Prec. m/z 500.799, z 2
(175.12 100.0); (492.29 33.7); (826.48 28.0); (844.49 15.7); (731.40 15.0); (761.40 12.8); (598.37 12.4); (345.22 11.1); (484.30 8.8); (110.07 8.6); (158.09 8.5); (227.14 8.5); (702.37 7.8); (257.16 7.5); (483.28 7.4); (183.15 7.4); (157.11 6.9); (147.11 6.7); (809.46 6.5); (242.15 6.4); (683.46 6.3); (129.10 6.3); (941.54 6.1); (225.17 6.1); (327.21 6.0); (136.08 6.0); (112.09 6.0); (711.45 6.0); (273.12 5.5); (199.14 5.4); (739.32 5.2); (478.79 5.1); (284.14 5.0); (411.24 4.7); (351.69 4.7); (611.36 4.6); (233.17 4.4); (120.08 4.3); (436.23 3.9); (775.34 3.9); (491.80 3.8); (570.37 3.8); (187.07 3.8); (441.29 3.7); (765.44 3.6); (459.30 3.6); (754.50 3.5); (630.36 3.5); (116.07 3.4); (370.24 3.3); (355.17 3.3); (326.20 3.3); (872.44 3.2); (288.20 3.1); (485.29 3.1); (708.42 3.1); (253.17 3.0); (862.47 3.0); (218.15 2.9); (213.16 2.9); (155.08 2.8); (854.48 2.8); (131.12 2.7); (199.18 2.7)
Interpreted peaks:
y1	175.12
y6	630.36
y7	731.40
y8	844.49
b5	485.29
b6	598.37
b7	711.45
b8	826.48
y1-H2O	157.11
y1-NH3	158.09
y2-NH3	273.12
b2-NH3	253.17
b8-NH3	809.46
a6	570.37
a7	683.46
p-H2O++	491.80
p-NH3++	492.29
imm(R-NH3)	112.09
Likeliest peptide: RITGGLLDR (prob. 99%)
Chemical formula: C42H77N15O13 | Explained intensity: 53% | Backbone bonds with an ion: 7 of 8 | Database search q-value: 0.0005 | Observed mass: 999.583 Da
Probable co-eluting peptide: QEYDEAGPSIVHR [z=3] - y3 411.24, y5 611.36, y6 708.42, y7 765.44

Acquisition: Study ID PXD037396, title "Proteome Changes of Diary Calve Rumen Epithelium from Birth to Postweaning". The sample derives from Bos taurus. The sample: strain: Holstein; material: rumen epithelium. The peptides come from proteins digested with trypsin. Acquisition: HCD on Q Exactive HF.